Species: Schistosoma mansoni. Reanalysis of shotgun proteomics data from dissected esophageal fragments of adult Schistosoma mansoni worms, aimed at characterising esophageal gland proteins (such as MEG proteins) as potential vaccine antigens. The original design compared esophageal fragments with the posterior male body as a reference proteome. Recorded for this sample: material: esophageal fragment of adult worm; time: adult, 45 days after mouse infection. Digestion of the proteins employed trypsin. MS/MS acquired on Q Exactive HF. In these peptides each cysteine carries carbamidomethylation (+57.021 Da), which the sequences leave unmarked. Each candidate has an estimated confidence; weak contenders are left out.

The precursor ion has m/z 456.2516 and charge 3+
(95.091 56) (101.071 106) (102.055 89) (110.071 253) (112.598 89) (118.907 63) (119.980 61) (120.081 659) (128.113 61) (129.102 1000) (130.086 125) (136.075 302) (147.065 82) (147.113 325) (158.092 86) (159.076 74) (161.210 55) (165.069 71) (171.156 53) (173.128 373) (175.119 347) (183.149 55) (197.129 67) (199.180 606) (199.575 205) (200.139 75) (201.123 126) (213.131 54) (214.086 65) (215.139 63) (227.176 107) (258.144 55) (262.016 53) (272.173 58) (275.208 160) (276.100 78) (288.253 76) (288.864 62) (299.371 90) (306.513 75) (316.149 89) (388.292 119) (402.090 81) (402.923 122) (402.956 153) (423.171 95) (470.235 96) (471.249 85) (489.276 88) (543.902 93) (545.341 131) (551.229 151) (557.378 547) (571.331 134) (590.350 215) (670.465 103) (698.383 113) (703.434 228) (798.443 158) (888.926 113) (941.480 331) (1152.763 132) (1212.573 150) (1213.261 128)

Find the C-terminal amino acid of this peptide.
That is lysine (K).

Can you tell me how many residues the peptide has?
It contains 12 residues.

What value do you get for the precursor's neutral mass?
Computed: 1365.733 Da. Method: (m/z − 1.00728) × 3.

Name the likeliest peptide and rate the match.
AGFM[+15.9949]QIISDIKK (almost certain)

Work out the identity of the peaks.
147.11  y1
275.21  y2
388.29  y3
590.35  y5
703.43  y6
423.17  b4
551.23  b5
129.10  y1-18
130.09  y1-17
101.07  a2
316.15  int ISD
120.08  Imm-F

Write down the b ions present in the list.
b4 and b5.